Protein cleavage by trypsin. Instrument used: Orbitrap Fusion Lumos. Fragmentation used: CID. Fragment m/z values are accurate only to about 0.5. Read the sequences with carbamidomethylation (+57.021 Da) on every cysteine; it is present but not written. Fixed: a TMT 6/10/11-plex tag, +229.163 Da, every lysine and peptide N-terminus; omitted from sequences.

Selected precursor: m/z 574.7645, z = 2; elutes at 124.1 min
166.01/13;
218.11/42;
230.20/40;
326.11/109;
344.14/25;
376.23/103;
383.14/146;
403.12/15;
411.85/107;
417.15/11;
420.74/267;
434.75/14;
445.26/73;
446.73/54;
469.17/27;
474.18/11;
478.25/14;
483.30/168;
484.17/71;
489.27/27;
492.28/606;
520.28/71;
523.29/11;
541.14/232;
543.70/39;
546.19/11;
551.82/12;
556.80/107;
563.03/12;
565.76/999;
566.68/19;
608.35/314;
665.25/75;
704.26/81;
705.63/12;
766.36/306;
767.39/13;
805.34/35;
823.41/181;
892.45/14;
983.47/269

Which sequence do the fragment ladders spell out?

Converting the precursor at m/z 574.7645 (2+) to neutral mass gives 1147.514 Da.

From the C-terminus, the y series, with water plus one proton (19.018) as its origin:
y2 326.11: +307.09 = a gap (could be C(+57.02) + F, or C(+57.02) + M(+15.99), in either order)
y3 383.14: +57.03 = G
y5 541.14: +158.00 = a gap (could be A + S, or G + T, in either order)
y6 704.26: +163.12 = Y
Delta mass, final y ion to intact peptide (MH+): 444.26 = a gap (could be N + T, or Q + S, after taking off the terminal +229.16, in either order)

From the N-terminus, the b series, with one proton (1.007) as its origin:
b1 344.14: +343.13 = N with the terminal +229.16
b2 445.26: +101.12 = T
b3 608.35: +163.09 = Y
b4 665.25: +56.90 = G
b5 766.36: +101.11 = T
b6 823.41: +57.05 = G
b7 983.47: +160.06 = C(+57.02)
Whole peptide (MH+, less water) minus the last b ion: 147.04 = F

For the matched peptide, NTYGTGCF, the calculated mass is 1147.517 Da.

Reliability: 99%
Ion assignments:
| m/z | ion |
|---|---|
| 326.11 | y2 |
| 383.14 | y3 |
| 541.14 | y5 |
| 704.26 | y6 |
| 344.14 | b1 |
| 445.26 | b2 |
| 608.35 | b3 |
| 665.25 | b4 |
| 766.36 | b5 |
| 823.41 | b6 |
| 983.47 | b7 |
| 565.76 | parent-18(2+) |
| 767.39 | b5+i |